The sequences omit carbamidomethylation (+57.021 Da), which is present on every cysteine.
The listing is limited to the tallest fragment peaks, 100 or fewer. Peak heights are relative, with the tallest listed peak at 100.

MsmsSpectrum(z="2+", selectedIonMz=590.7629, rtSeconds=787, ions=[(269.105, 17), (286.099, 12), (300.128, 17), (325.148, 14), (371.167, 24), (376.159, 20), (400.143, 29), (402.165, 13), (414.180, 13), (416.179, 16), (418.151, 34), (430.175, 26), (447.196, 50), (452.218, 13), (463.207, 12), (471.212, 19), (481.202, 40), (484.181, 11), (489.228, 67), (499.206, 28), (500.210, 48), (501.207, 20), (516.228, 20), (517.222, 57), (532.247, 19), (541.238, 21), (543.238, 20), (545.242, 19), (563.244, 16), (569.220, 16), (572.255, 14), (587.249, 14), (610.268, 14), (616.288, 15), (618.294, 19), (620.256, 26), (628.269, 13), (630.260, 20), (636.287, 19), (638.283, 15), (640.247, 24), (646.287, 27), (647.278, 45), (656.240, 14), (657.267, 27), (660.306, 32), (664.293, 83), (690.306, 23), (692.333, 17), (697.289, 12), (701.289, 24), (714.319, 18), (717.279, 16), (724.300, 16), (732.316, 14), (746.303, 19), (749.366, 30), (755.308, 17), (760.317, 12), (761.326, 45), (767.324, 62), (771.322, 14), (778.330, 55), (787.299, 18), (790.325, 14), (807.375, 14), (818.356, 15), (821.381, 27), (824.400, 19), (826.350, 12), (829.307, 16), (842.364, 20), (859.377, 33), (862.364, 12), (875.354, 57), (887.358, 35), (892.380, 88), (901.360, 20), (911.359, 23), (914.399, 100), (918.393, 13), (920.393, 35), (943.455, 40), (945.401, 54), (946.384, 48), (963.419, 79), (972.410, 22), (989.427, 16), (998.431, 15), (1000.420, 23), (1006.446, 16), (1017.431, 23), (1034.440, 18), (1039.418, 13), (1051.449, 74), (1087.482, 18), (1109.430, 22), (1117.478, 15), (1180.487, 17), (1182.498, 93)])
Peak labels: 286.10 [b3-H2O] | 300.13 [internal NNA] | 371.17 [internal NNAA] | 376.16 [internal FNN] | 400.14 [b5-H2O] | 418.15 [b5] | 447.20 [internal FNNA] | 489.23 [a6] | 499.21 [b6-H2O] | 500.21 [y5-NH3] | 517.22 [b6] | 646.29 [b7-H2O] | 647.28 [y6-NH3] | 664.29 [b7] | 760.32 [b8-H2O] | 778.33 [b8] | 875.35 [b9-NH3] | 892.38 [b9] | 945.40 [b10-H2O] | 946.38 [b10-NH3] | 963.42 [b10] | 989.43 [y10-NH3] | 1006.45 [y10] | 1017.43 [b11-NH3] | 1034.44 [b11]
Putative IDs:
1. SSEGGVFNNAAQ	0.99
Formula: C48H73N15O20; Bond coverage: 8 of 11; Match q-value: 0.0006; Cleavage: one end was not made by the enzyme; Residues whose order the peaks leave open: E3-G5

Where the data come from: The digesting enzyme was trypsin. The mass spectrometer used for acquisition was timsTOF Pro.